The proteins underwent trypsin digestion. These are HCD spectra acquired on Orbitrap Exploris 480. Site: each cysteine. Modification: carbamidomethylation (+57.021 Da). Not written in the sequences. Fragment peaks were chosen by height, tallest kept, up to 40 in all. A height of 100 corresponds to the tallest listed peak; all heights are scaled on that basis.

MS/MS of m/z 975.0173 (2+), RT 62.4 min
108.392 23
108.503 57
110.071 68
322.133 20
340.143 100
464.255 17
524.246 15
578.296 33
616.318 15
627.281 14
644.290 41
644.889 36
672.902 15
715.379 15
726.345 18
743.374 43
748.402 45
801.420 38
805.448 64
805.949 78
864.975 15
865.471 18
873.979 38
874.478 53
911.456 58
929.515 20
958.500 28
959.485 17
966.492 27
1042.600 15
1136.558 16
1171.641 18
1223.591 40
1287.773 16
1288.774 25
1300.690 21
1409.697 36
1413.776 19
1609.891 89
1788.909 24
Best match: AMHPVLEELKGQIGEAAR
ID confidence: highly likely, 90%
Modified residues: none; Calculated mass: 1948.0200 Da; Explained intensity: 54%; Observed mass: 1948.020 Da; Order not shown by the fragments: A1-M2, P4-V5, G11-R18
Matched peaks:
mz,ion
801.420,y(8)
929.515,y(9)
1042.600,y(10)
1171.641,y(11)
1300.690,y(12)
1413.776,y(13)
1609.891,y(15)
805.448,y(15)²⁺
873.979,y(16)²⁺
340.143,b(3)
748.402,y(14)-NH3²⁺
864.975,y(16)-H2O²⁺
865.471,y(16)-NH3²⁺
322.133,b(3)-H2O
715.379,b(13)-NH3²⁺
110.071,Imm-H
805.949,y(15)²⁺+i
874.478,y(16)²⁺+i